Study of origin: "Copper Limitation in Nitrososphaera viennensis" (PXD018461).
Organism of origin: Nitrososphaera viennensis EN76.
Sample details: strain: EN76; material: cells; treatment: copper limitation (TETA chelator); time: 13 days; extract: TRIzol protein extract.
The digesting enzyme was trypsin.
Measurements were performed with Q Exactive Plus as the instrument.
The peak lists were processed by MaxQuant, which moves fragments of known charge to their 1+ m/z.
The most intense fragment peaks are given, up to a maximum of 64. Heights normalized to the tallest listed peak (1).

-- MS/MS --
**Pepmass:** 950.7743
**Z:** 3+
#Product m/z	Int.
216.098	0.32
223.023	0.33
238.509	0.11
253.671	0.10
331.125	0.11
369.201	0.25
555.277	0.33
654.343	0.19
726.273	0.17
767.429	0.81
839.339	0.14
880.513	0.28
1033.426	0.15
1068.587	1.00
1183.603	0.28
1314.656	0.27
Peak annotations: 216.098 (b2), 331.125 (b3), 369.201 (y3), 555.277 (y4), 654.343 (y5), 726.273 (b6), 767.429 (y6), 839.339 (b7), 880.513 (y7), 1033.426 (b9), 1068.587 (y9), 1183.603 (y10), 1314.656 (y11)
Interpretation: SQDEEHIGHVM(ox)KEMDGMIIVWGHR
Confidence: very likely, 90%
Other candidates: SQDEEHIGHVMKEM(ox)DGMIIVWGHR (long shot, 10%)
Formula: C121H188N36O38S3
Theoretical neutral mass: 2849.3047 Da
Explained intensity: 89%
Cleavages seen: 13 of 23
Protein: Uncharacterized protein (NVIE_010650, A0A060HNZ6)
Observed mass: 2849.301 Da
Stretches of unproven order: S1-Q2, E4-H6, G8-H9, V10-E13, G16-M17, G22-R24